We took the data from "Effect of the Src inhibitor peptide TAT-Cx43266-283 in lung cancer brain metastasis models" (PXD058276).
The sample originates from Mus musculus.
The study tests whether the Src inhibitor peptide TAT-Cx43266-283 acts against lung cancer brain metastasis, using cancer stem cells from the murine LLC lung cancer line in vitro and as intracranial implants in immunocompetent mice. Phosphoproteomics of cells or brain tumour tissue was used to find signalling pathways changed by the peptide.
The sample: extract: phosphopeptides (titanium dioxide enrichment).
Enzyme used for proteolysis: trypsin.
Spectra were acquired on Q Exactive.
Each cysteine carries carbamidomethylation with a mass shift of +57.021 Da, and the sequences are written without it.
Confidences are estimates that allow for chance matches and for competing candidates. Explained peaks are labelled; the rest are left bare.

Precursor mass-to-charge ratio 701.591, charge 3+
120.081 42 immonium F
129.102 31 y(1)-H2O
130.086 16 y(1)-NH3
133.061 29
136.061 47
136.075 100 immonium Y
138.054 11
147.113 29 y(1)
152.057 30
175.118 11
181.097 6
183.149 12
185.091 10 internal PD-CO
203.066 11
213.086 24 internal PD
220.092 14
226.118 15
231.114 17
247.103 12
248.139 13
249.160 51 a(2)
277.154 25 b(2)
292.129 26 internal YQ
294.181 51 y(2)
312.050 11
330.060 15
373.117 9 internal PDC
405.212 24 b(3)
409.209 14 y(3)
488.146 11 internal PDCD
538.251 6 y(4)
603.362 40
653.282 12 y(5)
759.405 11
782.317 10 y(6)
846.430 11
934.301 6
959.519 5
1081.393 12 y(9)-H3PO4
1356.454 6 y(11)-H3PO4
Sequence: IYQFPDCDS(ph)DEDEDFK (confident, 99%)
PTMs: phosphorylation on S9
Calculated monoisotopic mass: 2101.7500 Da
Share of listed intensity explained: 61%
Backbone bonds with an ion: 8 of 15
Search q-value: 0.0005
Species: Mus musculus
Stretches of unproven order: I1-Y2, F4-D10